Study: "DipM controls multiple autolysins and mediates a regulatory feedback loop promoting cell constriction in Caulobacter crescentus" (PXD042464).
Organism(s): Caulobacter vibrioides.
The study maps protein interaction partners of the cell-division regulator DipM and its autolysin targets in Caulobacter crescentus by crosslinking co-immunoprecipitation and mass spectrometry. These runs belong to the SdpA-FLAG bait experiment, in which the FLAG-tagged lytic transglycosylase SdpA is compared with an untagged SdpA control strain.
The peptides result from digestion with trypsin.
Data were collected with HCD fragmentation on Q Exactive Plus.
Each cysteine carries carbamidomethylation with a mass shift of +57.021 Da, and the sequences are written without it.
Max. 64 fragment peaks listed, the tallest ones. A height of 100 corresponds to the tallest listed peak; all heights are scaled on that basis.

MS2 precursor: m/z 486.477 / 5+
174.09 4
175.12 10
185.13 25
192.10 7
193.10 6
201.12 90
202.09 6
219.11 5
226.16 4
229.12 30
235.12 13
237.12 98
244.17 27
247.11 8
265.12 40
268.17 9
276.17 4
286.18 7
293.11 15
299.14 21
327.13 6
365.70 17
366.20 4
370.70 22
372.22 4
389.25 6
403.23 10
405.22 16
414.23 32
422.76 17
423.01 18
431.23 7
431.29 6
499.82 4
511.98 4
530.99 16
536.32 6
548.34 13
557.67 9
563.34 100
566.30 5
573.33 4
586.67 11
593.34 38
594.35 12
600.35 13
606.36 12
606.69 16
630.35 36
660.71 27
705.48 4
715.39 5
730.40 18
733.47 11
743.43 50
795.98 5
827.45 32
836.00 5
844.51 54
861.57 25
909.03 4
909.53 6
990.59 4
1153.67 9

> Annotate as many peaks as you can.
175.12: y1
185.13: b2
268.17: b3-H2O
276.17: y2
286.18: b3
365.70: y6^2
372.22: y3-NH3
389.25: y3
405.22: y7-H2O^2
414.23: y7^2
431.23: b4-H2O
511.98: y13^3
530.99: y14^3
536.32: y4
563.34: y15^3
593.34: y5
606.36: y16^3
606.69: y16^3 M+1
660.71: y17^3
730.40: y6
795.98: y14^2
827.45: y7
836.00: y15-NH3^2
844.51: y15^2
909.03: y16^2
909.53: y16^2 M+1

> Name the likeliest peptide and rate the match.
ALTYYEPGLRPVLKPHGFLTR
P(correct): 99%

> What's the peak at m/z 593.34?
m/z 593.34 is assigned as y5, that is, the last 5 residues (GFLTR), charge 1+.

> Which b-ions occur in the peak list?
b2 and b3.

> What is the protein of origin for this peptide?
Small ribosomal subunit protein uS9 (rpsI, B8H554), residues 113 to 133.

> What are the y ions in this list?
y1, y2, y3, y4, y5, y6, y7, y13, y14, y15, y16 and y17.